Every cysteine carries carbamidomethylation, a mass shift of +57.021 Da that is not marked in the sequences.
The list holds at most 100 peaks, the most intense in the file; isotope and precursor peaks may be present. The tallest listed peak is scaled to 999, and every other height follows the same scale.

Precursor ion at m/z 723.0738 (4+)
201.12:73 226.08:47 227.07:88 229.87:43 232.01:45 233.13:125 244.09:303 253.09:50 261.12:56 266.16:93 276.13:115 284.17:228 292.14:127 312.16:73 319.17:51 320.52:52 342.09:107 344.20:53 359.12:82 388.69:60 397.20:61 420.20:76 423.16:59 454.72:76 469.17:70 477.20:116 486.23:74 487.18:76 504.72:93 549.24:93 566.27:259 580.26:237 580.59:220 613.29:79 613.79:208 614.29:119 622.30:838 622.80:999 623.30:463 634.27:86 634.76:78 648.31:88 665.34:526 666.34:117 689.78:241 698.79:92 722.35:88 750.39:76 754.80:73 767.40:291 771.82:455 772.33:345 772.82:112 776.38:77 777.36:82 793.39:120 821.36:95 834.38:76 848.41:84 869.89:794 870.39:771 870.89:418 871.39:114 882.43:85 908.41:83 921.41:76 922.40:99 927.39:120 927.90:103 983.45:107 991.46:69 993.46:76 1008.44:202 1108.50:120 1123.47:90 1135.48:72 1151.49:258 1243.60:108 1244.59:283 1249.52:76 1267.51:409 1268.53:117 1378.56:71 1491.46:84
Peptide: (carb)-KHQEVQDQDPVFQGSDSSGYQSDHK [very high]
Mods: carbamylation on the N-terminus
Formula: C120H177N37O47
Monoisotopic mass: 2888.2598 Da
Cleavages seen: 17 of 24
Protein: DNA-directed RNA polymerase I subunit RPA43 (POLR1F, Q3B726)
Location: 283-307
Organism: Homo sapiens
Marked peaks:
869.89 y16(2+)
870.39 y16(2+) 13C
665.34 b5
771.82 y14(2+)
870.89 y16(2+) 13C2
1267.51 y12
772.33 y14(2+) 13C
244.09 internal-QD
566.27 b4
1151.49 b9
689.78 y13-NH3(2+)
580.26 y16(3+)
284.17 y2
580.59 y16(3+) 13C
1008.44 y9
292.14 b2-NH3
793.39 b6
927.39 y17(2+)
614.29 y5
666.34 b5 13C
276.13 internal-FQ
871.39 y16(2+) 13C3
772.82 y14(2+) 13C2
927.90 y17(2+) 13C
821.36 y15(2+)
549.24 b4-NH3
266.16 y2-H2O
504.72 y9(2+)
1123.47 y10
648.31 b5-NH3
634.27 y12(2+)
908.41 b7
359.12 internal-DQD
777.36 y6
634.76 y12(2+) 13C
776.38 b6-NH3
834.38 y7
454.72 b7(2+)
487.18 internal-QDQD
1249.52 y12-H2O
420.20 b3-NH3
921.41 y8
486.23 y4
312.16 internal-DPV
1378.56 y13-NH3
397.20 b6(2+)
388.69 b6-NH3(2+)
344.20 internal-PVF

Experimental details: The origin of the sample is Homo sapiens. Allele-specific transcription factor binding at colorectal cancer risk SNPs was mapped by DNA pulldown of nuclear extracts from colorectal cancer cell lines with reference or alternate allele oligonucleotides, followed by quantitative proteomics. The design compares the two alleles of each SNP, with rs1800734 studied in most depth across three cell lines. Sample details: strain: LoVo. Proteins were proteolysed with trypsin. Precursors were fragmented using HCD.